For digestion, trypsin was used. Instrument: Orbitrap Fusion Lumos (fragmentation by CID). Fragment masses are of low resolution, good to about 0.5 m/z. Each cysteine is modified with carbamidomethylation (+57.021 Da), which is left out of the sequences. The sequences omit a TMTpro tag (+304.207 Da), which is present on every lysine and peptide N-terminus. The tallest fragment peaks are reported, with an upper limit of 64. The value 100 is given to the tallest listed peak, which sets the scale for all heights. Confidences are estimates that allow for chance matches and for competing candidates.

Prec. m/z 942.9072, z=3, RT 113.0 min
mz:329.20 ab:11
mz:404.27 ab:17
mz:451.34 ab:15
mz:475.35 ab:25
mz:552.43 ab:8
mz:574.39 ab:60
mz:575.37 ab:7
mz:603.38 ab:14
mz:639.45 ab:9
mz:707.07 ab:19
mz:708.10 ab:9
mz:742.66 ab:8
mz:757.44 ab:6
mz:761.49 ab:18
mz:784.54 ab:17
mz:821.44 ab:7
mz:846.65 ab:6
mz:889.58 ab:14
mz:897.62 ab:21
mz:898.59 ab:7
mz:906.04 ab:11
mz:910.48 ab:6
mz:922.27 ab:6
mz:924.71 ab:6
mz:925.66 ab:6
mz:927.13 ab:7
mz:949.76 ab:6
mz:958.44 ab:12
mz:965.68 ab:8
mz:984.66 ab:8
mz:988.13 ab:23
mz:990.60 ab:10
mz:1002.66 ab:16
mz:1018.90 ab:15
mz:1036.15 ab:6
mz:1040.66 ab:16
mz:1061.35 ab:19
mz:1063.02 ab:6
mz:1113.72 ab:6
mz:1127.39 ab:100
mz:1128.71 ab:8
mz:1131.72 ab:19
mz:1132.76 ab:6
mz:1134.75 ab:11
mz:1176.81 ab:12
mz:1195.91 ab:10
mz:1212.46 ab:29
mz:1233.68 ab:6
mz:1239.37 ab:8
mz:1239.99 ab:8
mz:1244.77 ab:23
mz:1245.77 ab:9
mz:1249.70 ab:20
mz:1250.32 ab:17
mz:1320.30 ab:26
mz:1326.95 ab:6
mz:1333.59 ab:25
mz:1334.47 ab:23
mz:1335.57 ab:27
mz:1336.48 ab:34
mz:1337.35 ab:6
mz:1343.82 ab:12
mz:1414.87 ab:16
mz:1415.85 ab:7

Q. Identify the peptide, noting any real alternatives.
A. {"VAVPLLSSGGQVAVLELQKPGR": 0.99}

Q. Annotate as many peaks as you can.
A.
329.20	y3
404.27	b1
475.35	b2
574.39	b3
575.37	b3 13C
707.07	b12²⁺
742.66	b13²⁺
757.44	y11²⁺
761.49	y4
784.54	b5
821.44	y12²⁺
889.58	y5
897.62	b6
898.59	b6 13C
922.27	y15²⁺
965.68	y16²⁺
1002.66	y6
1113.72	y7-H2O
1127.39	y19²⁺
1128.71	b9
1131.72	y7
1132.76	y7 13C
1176.81	y20²⁺
1212.46	y21²⁺
1244.77	y8
1245.77	y8 13C
1249.70	b19²⁺
1343.82	y9
1414.87	y10
1415.85	y10 13C

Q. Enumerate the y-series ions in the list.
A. y3, y4, y5, y6, y7, y8, y9, y10, y11, y12, y15, y16, y19, y20 and y21.

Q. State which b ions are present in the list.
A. b1, b2, b3, b5, b6, b9, b12, b13 and b19.

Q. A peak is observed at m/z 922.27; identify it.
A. m/z 922.27 is due to y15²⁺, that is, the last 15 residues (SGGQVAVLELQKPGR), charge 2+.

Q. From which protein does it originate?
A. Coronin-7 (Coro7, O35828), residues 508 to 529; number of other genes with the same peptide: 1.